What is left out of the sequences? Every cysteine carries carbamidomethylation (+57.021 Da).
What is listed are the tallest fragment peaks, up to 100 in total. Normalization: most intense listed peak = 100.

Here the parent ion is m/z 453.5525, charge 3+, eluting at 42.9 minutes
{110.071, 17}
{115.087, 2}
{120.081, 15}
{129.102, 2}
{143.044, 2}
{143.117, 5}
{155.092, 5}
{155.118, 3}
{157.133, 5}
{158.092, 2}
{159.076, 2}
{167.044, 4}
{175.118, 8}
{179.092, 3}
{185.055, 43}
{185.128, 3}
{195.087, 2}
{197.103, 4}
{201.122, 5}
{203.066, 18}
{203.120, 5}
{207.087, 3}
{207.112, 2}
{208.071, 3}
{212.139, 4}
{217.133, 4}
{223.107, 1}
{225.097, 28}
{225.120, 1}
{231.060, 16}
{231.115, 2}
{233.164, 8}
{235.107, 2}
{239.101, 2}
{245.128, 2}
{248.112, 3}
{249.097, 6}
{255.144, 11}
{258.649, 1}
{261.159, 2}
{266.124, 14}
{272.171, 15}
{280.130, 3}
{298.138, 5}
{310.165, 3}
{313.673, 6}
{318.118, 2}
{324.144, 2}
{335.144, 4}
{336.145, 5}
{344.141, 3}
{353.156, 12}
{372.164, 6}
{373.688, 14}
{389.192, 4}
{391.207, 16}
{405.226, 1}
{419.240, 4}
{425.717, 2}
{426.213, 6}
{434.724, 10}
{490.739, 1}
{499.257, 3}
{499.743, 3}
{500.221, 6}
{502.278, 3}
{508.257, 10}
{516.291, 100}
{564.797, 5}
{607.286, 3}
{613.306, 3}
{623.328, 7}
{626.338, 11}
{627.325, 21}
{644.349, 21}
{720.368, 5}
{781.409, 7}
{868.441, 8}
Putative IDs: {"DDLFSHQPFPR": "near certain"}
Precursor error: -4.3 ppm; Matched intensity: 68%; Source protein: Sex comb on midleg-like protein 4 (SCML4, Q8N228); Protein positions: 199-209; Protein's organism: Homo sapiens; Order not fixed by the main ion series: none
Annotation: 110.071 -> immonium H; 120.081 -> immonium F; 158.092 -> y1-NH3; 175.118 -> y1; 197.103 -> int(SH-CO); 203.066 -> a2; 207.087 -> int(SH-H2O); 207.112 -> int(FS-CO); 217.133 -> int(PF-CO); 225.097 -> int(SH); 231.060 -> b2; 233.164 -> int(LF-CO); 235.107 -> int(FS); 245.128 -> int(PF); 255.144 -> y2-NH3; 258.649 -> y4^2; 261.159 -> int(LF); 266.124 -> int(HQ); 272.171 -> y2; 335.144 -> int(SHQ-H2O); 344.141 -> b3; 353.156 -> int(SHQ); 372.164 -> int(FSH); 391.207 -> y6^2; 419.240 -> y3; 425.717 -> y7-H2O^2; 426.213 -> y7-NH3^2; 434.724 -> y7^2; 499.743 -> y8-NH3^2; 500.221 -> int(FSHQ); 508.257 -> y8^2; 516.291 -> y4; 564.797 -> y9^2; 613.306 -> y10-H2O^2; 627.325 -> y5-NH3; 644.349 -> y5; 781.409 -> y6; 868.441 -> y7

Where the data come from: Sample: Homo sapiens. Fragmentation = HCD.